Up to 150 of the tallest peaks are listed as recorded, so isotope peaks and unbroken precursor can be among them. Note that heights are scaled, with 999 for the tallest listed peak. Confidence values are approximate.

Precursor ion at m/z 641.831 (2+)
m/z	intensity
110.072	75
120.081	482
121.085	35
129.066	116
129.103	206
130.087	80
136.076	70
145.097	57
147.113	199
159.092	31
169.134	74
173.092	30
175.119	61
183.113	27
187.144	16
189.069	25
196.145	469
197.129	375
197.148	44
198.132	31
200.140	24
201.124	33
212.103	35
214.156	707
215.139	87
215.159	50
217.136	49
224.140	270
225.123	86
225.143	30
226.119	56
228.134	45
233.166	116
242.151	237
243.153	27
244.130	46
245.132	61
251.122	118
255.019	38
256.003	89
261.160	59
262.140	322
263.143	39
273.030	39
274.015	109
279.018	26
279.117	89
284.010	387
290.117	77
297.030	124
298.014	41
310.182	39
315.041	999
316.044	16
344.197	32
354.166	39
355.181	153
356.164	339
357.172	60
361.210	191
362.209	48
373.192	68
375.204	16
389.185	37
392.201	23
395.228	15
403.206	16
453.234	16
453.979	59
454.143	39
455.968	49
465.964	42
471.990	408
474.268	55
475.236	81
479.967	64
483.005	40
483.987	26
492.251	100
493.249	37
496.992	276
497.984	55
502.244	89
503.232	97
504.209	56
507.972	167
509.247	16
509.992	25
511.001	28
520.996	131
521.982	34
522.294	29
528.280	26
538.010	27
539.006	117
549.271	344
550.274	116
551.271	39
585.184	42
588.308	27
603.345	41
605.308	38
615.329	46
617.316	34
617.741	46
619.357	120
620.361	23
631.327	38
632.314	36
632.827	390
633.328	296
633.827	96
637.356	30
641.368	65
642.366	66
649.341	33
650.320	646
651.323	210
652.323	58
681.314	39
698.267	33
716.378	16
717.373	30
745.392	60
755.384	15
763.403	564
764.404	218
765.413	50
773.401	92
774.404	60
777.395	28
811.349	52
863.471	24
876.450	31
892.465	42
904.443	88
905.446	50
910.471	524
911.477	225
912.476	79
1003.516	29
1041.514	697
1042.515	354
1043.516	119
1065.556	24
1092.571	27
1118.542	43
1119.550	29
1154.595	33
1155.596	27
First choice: QIMFLTGMVDK, 99%
PTMs: none
Monoisotopic mass: 1281.6461 Da
Matched intensity: 63%
Protein match: Eukaryotic peptide chain release factor GTP-binding subunit ERF3B (GSPT2, Q8IYD1)
Location: 222-232
Species: Homo sapiens
Order not shown by the fragments: none
Peak annotations: 120.081 imm F | 121.085 imm F 13C | 129.103 y1-H2O | 130.087 y1-NH3 | 147.113 y1 | 187.144 LT-CO internal | 189.069 GM internal | 197.129 LT-H2O internal | 198.132 LT-H2O internal 13C | 214.156 a2 | 215.139 LT internal | 215.159 a2 13C | 217.136 IM-CO internal | 224.140 b2-H2O | 225.123 b2-NH3 | 225.143 b2-H2O 13C | 233.166 FL-CO internal | 242.151 b2 | 243.153 b2 13C | 244.130 y2-H2O | 245.132 IM internal | 251.122 MF-CO internal | 261.160 FL internal | 262.140 y2 | 263.143 y2 13C | 279.117 MF internal | 290.117 TGM internal | 344.197 FLT-H2O internal | 355.181 b3-H2O | 356.164 b3-NH3 | 361.210 y3 | 362.209 FLT internal | 373.192 b3 | 389.185 TGMV internal | 392.201 IMF internal | 492.251 y4 | 493.249 MFLT internal | 503.232 b4-NH3 | 549.271 y5 | 550.274 y5 13C | 615.329 b5-H2O | 632.314 y6-H2O | 632.827 p-H2O++ | 633.328 p-H2O++ 13C | 633.827 p-H2O++ 13C2 | 650.320 y6 | 651.323 y6 13C | 652.323 y6 13C2 | 716.378 b6-H2O | 717.373 b6-NH3 | 745.392 y7-H2O | 763.403 y7 | 764.404 y7 13C | 765.413 y7 13C2 | 773.401 b7-H2O | 774.404 b7-H2O 13C | 892.465 y8-H2O | 904.443 b8-H2O | 905.446 b8-H2O 13C | 910.471 y8 | 911.477 y8 13C | 912.476 y8 13C2 | 1003.516 b9-H2O | 1041.514 y9 | 1042.515 y9 13C | 1043.516 y9 13C2 | 1118.542 b10-H2O | 1119.550 b10-H2O 13C | 1154.595 y10 | 1155.596 y10 13C

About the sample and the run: Material from Homo sapiens was analysed. The method of fragmentation was HCD.